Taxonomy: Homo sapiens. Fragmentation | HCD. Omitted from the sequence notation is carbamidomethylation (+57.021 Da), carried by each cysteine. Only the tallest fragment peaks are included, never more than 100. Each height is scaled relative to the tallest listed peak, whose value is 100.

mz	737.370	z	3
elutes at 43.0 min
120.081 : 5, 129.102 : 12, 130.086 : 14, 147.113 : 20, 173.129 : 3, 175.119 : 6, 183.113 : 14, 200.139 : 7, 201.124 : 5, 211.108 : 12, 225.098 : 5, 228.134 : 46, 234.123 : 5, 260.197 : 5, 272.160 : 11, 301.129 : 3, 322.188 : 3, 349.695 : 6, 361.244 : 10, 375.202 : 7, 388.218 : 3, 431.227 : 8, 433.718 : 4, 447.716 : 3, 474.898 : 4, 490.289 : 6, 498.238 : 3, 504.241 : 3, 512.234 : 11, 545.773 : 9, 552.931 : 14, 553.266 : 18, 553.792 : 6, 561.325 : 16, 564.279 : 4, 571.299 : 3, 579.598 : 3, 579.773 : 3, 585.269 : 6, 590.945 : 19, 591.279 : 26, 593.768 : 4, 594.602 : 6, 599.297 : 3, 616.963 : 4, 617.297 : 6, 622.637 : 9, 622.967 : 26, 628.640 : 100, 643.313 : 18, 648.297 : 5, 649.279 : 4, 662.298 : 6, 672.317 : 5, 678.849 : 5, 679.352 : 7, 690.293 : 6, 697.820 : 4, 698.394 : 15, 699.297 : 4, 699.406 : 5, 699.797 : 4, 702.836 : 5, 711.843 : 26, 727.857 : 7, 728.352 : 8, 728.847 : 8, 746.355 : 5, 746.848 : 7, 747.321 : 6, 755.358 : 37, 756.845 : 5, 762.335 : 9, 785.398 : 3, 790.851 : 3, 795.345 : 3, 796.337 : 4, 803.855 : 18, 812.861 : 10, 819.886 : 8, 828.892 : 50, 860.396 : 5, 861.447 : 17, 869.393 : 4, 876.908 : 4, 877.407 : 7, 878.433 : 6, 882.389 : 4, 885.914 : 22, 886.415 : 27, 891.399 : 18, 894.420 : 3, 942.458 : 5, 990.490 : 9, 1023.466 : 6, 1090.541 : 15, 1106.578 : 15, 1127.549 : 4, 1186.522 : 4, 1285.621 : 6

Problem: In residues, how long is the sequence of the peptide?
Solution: A total of 19 residues.

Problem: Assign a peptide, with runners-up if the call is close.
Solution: VARLNFSHGTHEYHAETIK
Assignment confidence: 0.90
Also possible: none in contention

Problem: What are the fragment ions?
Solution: 120.08 = F immonium | 129.10 = y1-H2O | 130.09 = y1-NH3 | 147.11 = y1 | 260.20 = y2 | 272.16 = y5-H2O++ | 349.70 = y6++ | 361.24 = y3 | 375.20 = internal LNF | 431.23 = y7++ | 490.29 = y4 | 561.33 = y5 | 564.28 = y9++ | 628.64 = y16+++ | 643.31 = y11++ | 702.84 = y12-H2O++ | 711.84 = y12++ | 746.36 = y13-H2O++ | 746.85 = y13-NH3++ | 755.36 = y13++ | 819.89 = y14-H2O++ | 828.89 = y14++ | 861.45 = y7 | 876.91 = y15-H2O++ | 877.41 = y15-NH3++ | 885.91 = y15++ | 886.42 = y15++ isotope | 942.46 = y16++ | 990.49 = y8 | 1127.55 = y9 | 1285.62 = y11